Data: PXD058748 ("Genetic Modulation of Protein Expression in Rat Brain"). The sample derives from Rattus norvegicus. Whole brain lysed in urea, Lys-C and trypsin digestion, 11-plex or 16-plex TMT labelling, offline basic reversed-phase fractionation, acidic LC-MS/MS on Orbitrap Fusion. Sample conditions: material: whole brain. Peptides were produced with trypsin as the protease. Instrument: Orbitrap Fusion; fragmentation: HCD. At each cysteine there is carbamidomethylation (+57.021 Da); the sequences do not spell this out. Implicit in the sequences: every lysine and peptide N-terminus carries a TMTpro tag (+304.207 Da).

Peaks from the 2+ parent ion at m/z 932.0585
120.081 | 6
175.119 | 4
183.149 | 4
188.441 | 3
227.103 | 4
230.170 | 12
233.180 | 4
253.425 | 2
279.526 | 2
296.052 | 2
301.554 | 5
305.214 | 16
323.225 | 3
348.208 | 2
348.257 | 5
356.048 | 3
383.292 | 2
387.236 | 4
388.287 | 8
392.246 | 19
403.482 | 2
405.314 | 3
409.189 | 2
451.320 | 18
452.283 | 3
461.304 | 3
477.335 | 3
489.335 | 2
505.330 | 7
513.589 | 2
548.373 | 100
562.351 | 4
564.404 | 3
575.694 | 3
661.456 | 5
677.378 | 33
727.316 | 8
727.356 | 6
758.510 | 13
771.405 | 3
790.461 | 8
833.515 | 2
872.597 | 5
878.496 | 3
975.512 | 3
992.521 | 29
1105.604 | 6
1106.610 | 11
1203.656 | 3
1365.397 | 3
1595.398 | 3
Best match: SLGDISDIPLPK
Estimated confidence: 0.99
Chemical formula: C72[13C]14H145N15[15N]4O25
Calculated mass: 1862.1010 Da
Share of listed intensity explained: 63%
Protein: Unk like zinc finger (Unkl, D4A3S7)
Position in protein: 586-597
Organism: Rattus norvegicus
Precursor neutral mass: 1862.102 Da
Peak identities:
120.081 | 6 <?>
175.119 | 4 <?>
183.149 | 4 <?>
188.441 | 3 <?>
227.103 | 4 <?>
230.170 | 12 <?>
233.180 | 4 <?>
253.425 | 2 <?>
279.526 | 2 <?>
296.052 | 2 <?>
301.554 | 5 <?>
305.214 | 16 <whole tag>
323.225 | 3 <?>
348.208 | 2 <?>
348.257 | 5 <?>
356.048 | 3 <?>
383.292 | 2 <?>
387.236 | 4 <?>
388.287 | 8 <?>
392.246 | 19 <b1>
403.482 | 2 <?>
405.314 | 3 <?>
409.189 | 2 <?>
451.320 | 18 <y1>
452.283 | 3 <?>
461.304 | 3 <?>
477.335 | 3 <a2>
489.335 | 2 <?>
505.330 | 7 <b2>
513.589 | 2 <?>
548.373 | 100 <y2>
562.351 | 4 <b3>
564.404 | 3 <?>
575.694 | 3 <?>
661.456 | 5 <y3>
677.378 | 33 <b4>
727.316 | 8 <?>
727.356 | 6 <?>
758.510 | 13 <y4>
771.405 | 3 <?>
790.461 | 8 <b5>
833.515 | 2 <?>
872.597 | 5 <?>
878.496 | 3 <?>
975.512 | 3 <?>
992.521 | 29 <b7>
1105.604 | 6 <b8>
1106.610 | 11 <?>
1203.656 | 3 <?>
1365.397 | 3 <?>
1595.398 | 3 <?>